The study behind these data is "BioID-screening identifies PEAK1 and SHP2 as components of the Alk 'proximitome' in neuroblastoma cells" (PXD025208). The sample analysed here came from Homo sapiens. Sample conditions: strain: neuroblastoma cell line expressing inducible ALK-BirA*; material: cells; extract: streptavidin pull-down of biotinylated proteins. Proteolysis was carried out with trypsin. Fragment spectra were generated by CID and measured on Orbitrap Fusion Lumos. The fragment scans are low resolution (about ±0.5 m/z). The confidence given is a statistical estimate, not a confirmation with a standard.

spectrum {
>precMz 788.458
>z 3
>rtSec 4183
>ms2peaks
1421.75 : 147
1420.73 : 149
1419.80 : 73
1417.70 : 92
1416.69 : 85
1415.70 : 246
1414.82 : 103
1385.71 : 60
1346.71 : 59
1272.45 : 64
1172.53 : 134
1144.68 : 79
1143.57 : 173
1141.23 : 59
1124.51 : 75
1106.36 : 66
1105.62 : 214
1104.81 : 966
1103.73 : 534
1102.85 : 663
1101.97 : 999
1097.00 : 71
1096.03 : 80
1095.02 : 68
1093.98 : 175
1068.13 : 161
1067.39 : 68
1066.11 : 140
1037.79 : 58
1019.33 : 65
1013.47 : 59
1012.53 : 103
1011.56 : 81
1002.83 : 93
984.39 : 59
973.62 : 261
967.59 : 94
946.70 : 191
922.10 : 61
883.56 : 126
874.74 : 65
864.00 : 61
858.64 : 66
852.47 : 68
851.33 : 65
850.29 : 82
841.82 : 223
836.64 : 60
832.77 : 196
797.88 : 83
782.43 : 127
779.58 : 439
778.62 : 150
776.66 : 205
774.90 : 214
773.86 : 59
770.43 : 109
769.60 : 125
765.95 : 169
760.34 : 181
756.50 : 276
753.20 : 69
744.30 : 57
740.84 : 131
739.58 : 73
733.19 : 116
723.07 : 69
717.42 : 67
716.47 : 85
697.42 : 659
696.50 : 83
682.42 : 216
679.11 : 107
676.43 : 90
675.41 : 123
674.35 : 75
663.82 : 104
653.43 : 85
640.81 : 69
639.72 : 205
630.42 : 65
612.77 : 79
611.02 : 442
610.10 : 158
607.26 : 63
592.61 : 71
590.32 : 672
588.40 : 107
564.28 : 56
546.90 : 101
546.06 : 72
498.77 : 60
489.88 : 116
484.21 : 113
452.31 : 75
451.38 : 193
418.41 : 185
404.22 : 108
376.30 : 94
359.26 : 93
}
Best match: [TMTpro]-LK[TMTpro]QLEMENSPLLSPR
Posterior probability: 0.99
Modified residues: a TMTpro tag on the N-terminus and a TMTpro tag on K2
Theoretical neutral mass: 2362.3539 Da
Matched intensity: 17%
Source protein: Band 4.1-like protein 5 (EPB41L5, Q9HCM4)
Position in protein: 509-523
Residues the ladder does not order: K2-Q3, L4-E5, P10-L11, S13-R15
Fragment ions:
ion	m/z
b5(2+)	611.02
y14(2+)	973.62
b9(2+)	841.82
y6	682.42
b11(2+)	946.70
b1	418.41
y10	1143.57
b7(2+)	740.84
y8	883.56
y7	769.60
b3(2+)	489.88
y9	1012.53
y3	359.26
b8(2+)	797.88
y10+i	1144.68
y12	1385.71
y9+i	1013.47